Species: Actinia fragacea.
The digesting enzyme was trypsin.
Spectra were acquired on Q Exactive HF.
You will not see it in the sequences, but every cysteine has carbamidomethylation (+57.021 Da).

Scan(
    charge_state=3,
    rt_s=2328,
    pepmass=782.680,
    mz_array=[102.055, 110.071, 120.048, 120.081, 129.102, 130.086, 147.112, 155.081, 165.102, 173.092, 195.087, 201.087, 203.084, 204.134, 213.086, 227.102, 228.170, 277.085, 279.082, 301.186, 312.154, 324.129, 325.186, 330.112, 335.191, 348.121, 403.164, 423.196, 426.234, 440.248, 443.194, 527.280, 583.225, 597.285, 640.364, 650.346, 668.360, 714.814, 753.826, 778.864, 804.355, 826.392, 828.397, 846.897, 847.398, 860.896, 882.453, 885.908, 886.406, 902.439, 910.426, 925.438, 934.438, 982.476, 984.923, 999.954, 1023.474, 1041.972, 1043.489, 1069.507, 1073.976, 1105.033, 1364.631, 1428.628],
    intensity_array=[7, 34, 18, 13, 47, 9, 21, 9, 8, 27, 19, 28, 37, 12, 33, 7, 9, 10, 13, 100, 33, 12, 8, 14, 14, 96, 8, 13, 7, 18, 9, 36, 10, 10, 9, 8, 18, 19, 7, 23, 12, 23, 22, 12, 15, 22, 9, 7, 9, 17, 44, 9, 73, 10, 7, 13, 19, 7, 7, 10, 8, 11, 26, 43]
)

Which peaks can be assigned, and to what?
102.055,immonium E
120.081,immonium F
129.102,y1-18
130.086,y1-17
147.112,y1
173.092,a2
201.087,b2
312.154,internal PDV
330.112,b3-18
335.191,y3
348.121,b3
440.248,internal PDVK
443.194,internal MPDV
597.285,y5
714.814,y13(2+)
778.864,y14(2+)
826.392,y7
828.397,y15(2+)
885.908,y16(2+)
886.406,y16(2+)+i
902.439,y17-64(2+)
925.438,y17-18(2+)
934.438,y17(2+)
982.476,y9
999.954,y18(2+)
1069.507,y10
1364.631,y13-64
1428.628,y13

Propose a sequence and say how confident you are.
{"AEM(ox)MPDVKPDM(ox)SGVTQFDSTK": "99%"}

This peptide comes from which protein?
Microtubule-associated protein futsch-like (LOC116298974, A0A6P8ICI1, Actinia tenebrosa), residues 115 to 135.

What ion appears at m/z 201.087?
The identity of the m/z 201.087 peak is b2: the first 2 residues (AE), charge 1+.

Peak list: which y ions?
y1, y3, y5, y7, y9, y10, y13, y14, y15, y16, y17 and y18.